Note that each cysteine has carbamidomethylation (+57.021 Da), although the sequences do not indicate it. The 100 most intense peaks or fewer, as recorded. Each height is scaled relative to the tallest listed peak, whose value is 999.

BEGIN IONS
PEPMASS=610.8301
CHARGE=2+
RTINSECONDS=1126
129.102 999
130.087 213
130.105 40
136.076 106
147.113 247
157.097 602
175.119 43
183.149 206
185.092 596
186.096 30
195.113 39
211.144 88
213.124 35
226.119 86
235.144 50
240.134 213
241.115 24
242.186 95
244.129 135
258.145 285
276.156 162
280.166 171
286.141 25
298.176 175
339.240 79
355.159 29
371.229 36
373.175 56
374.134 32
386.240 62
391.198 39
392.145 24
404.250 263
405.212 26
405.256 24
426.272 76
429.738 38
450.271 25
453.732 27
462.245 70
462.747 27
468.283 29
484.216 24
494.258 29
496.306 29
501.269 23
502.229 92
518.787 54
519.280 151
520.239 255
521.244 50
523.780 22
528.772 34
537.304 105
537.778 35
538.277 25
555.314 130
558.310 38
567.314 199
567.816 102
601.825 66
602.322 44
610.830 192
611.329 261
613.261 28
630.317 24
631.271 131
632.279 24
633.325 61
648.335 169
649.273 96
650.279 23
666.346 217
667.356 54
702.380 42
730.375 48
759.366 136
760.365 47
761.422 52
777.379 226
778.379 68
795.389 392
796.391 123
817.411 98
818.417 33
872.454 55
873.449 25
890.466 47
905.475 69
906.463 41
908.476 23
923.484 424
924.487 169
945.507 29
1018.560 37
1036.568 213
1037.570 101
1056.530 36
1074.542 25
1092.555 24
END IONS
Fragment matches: 147.113 y1 +K | 276.156 y2 +E | 404.250 y3 +K | 519.280 y4 +D | 666.346 y5 +F | 795.389 y6 +E | 923.484 y7 +K | 462.245 y7^2 | 1036.568 y8 +L | 518.787 y8^2 | 567.314 y9^2 +P | 185.092 b2 +SP | 298.176 b3 +L | 426.272 b4 +K | 555.314 b5 +E | 702.380 b6 +F | 817.411 b7 +D | 945.507 b8 +K | 1074.542 b9 +E | 537.778 b9^2 | 129.102 y1-H2O | 130.087 y1-NH3 | 258.145 y2-H2O | 386.240 y3-H2O | 501.269 y4-H2O | 648.335 y5-H2O | 777.379 y6-H2O | 905.475 y7-H2O | 906.463 y7-NH3 | 453.732 y7-NH3^2 | 1018.560 y8-H2O | 558.310 y9-H2O^2 | 280.166 b3-H2O | 537.304 b5-H2O | 1056.530 b9-H2O | 528.772 b9-H2O^2 | 157.097 a2 | 601.825 precursor-H2O^2 | 610.830 precursor^2 | 183.149 PL-CO internal | 211.144 PL internal | 242.186 LK internal | 244.129 DK internal | 339.240 PLK internal | 355.159 DKE-H2O internal | 371.229 LKE internal | 373.175 DKE internal | 374.134 EFD-H2O internal | 391.198 FDK internal | 392.145 EFD internal | 405.212 KEF internal | 468.283 PLKE internal | 520.239 KEFD internal | 730.375 PLKEFD internal | 130.105 y1-H2O M+1 | 186.096 b2 M+1 | 405.256 y3 M+1 | 462.747 y7^2 M+1 | 521.244 KEFD internal M+1 | 538.277 b9^2 M+1 | 567.816 y9^2 M+1 | 602.322 precursor-H2O^2 M+1 | 611.329 precursor^2 M+1 | 667.356 y5 M+1 | 778.379 y6-H2O M+1 | 796.391 y6 M+1 | 818.417 b7 M+1 | 924.487 y7 M+1 | 1037.570 y8 M+1
Peptide matches:
1. SPLKEFDKEK [0.99]
Modified residues: none | Elemental formula: C55H89N13O18 | Precursor error: +0.6 ppm | Backbone bonds with an ion: 9 of 9 | Neutral mass: 1219.646 Da | Order not fixed by the main ion series: none

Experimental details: The sample: run type: standard. How were the ions fragmented? By HCD. Sample: chemically synthesised peptides.